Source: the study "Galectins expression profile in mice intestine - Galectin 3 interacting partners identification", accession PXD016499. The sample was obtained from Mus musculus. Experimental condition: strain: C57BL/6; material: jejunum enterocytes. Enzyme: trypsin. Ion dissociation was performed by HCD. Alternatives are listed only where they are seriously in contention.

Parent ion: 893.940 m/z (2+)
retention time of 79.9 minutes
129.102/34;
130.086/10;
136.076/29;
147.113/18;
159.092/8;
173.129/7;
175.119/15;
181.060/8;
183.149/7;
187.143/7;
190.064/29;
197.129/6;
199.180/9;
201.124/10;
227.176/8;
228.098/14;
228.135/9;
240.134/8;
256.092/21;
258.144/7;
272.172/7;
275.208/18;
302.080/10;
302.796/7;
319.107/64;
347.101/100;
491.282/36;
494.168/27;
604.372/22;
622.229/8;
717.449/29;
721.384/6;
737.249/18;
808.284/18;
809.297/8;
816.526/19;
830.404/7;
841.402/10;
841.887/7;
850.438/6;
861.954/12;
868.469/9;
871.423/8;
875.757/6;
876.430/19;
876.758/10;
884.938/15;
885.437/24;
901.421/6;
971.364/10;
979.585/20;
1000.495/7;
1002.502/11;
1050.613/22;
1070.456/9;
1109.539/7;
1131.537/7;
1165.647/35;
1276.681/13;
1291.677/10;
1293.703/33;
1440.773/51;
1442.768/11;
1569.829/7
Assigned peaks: 147.113: y1, 275.208: y2, 491.282: y4, 604.372: y5, 717.449: y6, 816.526: y7, 979.585: y8, 1050.613: y9, 1165.647: y10, 1293.703: y11, 1440.773: y12, 1569.829: y13, 347.101: b2, 494.168: b3, 622.229: b4, 737.249: b5, 808.284: b6, 971.364: b7, 129.102: y1-18, 130.086: y1-17, 1276.681: y11-17, 190.064: a1, 319.107: a2, 884.938: precursor-18^2+, 885.437: precursor-17^2+, 173.129: internal LS-28, 199.180: internal LL-28, 201.124: internal LS, 227.176: internal LL, 240.134: internal EK-18, 258.144: internal EK, 136.076: Imm-Y
Call: (cam)-C(cam)EFQDAYVLLSEKK [85%]
Molecular formula: C79H123N19O26S
Theoretical neutral mass: 1785.8607 Da
Explained intensity: 72%
Cleavages seen: 12 of 13
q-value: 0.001
Protein: 60 kDa heat shock protein, mitochondrial (Hspd1, P63038)
Taxon: Mus musculus
Observed mass: 1785.865 Da